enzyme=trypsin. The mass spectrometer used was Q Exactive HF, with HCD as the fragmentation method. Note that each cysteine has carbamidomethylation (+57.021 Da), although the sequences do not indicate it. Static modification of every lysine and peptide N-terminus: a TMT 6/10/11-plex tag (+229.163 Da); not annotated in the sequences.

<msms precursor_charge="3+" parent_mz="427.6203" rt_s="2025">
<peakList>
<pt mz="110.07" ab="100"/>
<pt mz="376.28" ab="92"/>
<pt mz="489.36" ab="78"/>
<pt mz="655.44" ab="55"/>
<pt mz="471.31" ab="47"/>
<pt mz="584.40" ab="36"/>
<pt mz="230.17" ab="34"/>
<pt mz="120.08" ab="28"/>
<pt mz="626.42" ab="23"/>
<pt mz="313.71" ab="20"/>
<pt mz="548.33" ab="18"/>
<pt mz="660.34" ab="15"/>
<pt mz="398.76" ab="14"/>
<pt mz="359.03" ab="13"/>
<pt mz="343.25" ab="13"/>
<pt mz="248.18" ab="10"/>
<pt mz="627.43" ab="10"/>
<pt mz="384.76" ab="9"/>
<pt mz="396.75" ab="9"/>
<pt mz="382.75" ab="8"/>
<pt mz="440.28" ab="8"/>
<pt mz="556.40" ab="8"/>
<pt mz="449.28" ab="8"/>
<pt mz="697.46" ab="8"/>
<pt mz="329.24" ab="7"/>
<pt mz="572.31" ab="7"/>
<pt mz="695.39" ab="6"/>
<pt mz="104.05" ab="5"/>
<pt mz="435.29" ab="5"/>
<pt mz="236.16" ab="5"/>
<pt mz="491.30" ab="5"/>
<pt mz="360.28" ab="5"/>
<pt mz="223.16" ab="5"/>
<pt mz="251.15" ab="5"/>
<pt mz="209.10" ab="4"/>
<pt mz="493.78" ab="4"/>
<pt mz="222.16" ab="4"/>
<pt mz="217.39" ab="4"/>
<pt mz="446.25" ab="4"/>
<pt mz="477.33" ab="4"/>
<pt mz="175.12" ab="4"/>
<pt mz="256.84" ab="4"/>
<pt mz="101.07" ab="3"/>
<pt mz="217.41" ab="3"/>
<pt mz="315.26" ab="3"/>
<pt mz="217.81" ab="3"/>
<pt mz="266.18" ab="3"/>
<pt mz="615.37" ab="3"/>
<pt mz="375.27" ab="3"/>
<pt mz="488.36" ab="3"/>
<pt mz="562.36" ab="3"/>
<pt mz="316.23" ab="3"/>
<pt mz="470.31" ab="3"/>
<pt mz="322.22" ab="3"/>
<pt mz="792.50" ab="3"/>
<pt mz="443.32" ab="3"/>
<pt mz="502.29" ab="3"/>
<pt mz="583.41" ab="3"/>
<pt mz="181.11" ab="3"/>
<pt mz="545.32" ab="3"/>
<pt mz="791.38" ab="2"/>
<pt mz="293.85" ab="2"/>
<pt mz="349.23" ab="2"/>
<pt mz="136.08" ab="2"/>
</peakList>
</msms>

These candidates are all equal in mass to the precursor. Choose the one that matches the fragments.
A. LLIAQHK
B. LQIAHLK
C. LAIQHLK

LQIAHLK, labeled B.

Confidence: 99%
Identified fragments: 376.28 is y1; 489.36 is y2; 626.42 is y3; 313.71 is y3^2; 697.46 is y4; 349.23 is y4^2; 343.25 is b1; 471.31 is b2; 584.40 is b3; 655.44 is b4; 792.50 is b5; 396.75 is b5^2; 315.26 is a1; 443.32 is a2; 556.40 is a3; 181.11 is int AH-CO; 209.10 is int AH; 223.16 is int HL-CO; 251.15 is int HL; 101.07 is immonium Q; 110.07 is immonium H; 230.17 is whole tag